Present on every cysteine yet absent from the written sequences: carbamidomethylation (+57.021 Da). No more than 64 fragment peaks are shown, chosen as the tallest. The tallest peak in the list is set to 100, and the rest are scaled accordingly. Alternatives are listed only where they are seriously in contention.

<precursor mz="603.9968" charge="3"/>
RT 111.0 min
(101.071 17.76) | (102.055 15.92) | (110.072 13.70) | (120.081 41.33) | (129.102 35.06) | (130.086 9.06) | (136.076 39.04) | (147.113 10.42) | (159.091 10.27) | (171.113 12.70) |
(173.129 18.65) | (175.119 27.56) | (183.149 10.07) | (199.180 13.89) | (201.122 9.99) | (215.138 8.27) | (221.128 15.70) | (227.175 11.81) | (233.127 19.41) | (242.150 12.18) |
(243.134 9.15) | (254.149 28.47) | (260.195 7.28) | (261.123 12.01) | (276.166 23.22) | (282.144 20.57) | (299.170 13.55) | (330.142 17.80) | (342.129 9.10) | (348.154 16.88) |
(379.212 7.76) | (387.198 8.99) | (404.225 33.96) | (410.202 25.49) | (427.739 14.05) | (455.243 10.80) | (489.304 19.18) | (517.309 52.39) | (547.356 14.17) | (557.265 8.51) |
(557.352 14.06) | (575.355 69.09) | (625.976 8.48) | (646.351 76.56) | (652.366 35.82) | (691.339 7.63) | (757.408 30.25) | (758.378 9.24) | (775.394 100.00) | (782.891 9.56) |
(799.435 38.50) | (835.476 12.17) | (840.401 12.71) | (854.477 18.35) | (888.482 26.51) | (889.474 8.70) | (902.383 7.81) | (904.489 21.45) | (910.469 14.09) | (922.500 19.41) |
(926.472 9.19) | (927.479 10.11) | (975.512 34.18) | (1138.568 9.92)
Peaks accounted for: 175.119 y1; 276.166 y2; 404.225 y3; 517.309 y4; 646.351 y5; 775.394 y6; 888.482 y7; 975.512 y8; 1138.568 y9; 575.355 b5; 835.476 b7; 922.500 b8; 387.198 y3-NH3; 904.489 b8-H2O; 547.356 a5; 173.129 int SL-CO; 201.122 int SL; 215.138 int LE-CO; 233.127 int PY-CO; 242.150 int LQ; 243.134 int LE; 261.123 int PY; 330.142 int PYS-H2O; 348.154 int PYS; 101.071 Q immonium; 102.055 E immonium; 120.081 F immonium; 136.076 Y immonium
Candidate sequences:
  KIFSVPYSLEELQTR (firm, 99%)
Modifications: none
Elemental formula: C83H132N20O25
Calculated monoisotopic mass: 1808.9672 Da
Matched intensity: 59%
Protein match: UDP-glucuronosyltransferase (Ugt1a6b, K9J7B2)
Organism: Mus musculus
Order not fixed by the main ion series: K1-V5

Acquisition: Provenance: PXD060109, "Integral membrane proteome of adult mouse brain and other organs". Species: Mus musculus. Cleaved with trypsin.